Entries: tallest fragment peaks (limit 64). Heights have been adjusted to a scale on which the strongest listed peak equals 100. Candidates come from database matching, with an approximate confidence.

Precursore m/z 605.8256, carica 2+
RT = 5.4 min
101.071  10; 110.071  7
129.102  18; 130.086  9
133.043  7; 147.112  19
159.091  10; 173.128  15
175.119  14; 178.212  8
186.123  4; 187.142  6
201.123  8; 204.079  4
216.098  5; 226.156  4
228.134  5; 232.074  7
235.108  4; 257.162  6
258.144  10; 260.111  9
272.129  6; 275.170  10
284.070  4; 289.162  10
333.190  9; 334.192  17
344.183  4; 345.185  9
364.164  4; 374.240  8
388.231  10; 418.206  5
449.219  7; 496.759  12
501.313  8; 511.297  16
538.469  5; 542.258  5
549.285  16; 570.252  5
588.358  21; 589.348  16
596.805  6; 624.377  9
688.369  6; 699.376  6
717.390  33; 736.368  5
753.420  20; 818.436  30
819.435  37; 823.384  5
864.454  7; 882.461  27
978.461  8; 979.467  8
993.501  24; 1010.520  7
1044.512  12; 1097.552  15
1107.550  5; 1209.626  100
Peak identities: {"Q immonium": 101.071, "H immonium": 110.071, "y1-H2O": 129.102, "y1-NH3": 130.086, "y1": 147.112, "a2": 173.128, "b2": 201.123, "y2-H2O": 257.162, "y2-NH3": 258.144, "y2": 275.170, "y3": 374.240, "y8-H2O 2+": 496.759, "y4": 511.297, "y9 2+": 549.285, "y5": 624.377, "y6": 753.420, "y7-H2O": 864.454, "y7": 882.461, "y8-NH3": 993.501, "y8": 1010.520, "y9": 1097.552}
Candidates, best first:
#1 LSQEELHVQK, 0.99
Mods: none
Formula: C52H87N15O18
Explained intensity: 36%
Backbone bonds with an ion: 9 of 9
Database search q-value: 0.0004
Neutral mass: 1209.637 Da

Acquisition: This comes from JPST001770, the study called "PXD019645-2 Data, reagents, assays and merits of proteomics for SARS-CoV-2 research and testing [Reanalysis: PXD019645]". Peptides were produced with trypsin as the protease. Analysis was carried out on Orbitrap Fusion Lumos.